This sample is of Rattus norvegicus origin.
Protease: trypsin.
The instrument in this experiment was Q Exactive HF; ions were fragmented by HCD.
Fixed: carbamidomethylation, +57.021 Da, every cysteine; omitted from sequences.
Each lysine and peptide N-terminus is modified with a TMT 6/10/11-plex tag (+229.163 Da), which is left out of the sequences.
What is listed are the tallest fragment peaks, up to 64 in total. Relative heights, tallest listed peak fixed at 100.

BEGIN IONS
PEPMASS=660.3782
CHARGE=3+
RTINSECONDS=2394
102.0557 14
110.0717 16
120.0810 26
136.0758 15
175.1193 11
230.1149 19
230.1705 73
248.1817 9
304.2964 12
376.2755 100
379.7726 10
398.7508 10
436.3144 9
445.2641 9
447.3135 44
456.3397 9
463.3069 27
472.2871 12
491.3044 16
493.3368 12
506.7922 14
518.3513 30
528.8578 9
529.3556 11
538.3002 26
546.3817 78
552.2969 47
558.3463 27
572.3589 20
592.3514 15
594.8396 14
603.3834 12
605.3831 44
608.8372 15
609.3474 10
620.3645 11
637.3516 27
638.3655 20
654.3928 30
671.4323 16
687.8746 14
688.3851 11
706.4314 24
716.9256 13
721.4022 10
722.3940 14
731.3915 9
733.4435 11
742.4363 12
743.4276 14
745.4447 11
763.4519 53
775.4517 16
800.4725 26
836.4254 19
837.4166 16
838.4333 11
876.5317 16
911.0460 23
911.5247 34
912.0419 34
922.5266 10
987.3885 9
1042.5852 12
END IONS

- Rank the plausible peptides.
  {"REPLAFCLGTSAAK": "99%"}

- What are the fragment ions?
  imm(E) (102.0557) | imm(F) (120.0810) | int. SAA (230.1149) | tag ion (230.1705) | y1 (376.2755) | b5(2+) (398.7508) | y2 (447.3135) | b6(2+) (472.2871) | y3 (518.3513) | b7(2+) (552.2969) | y4 (605.3831) | b8(2+) (608.8372) | b9(2+) (637.3516) | b10(2+) (687.8746) | y5 (706.4314) | b11(2+) (731.3915) | y6-18 (745.4447) | y6 (763.4519) | y7 (876.5317)

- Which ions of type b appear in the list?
  b5, b6, b7, b8, b9, b10 and b11.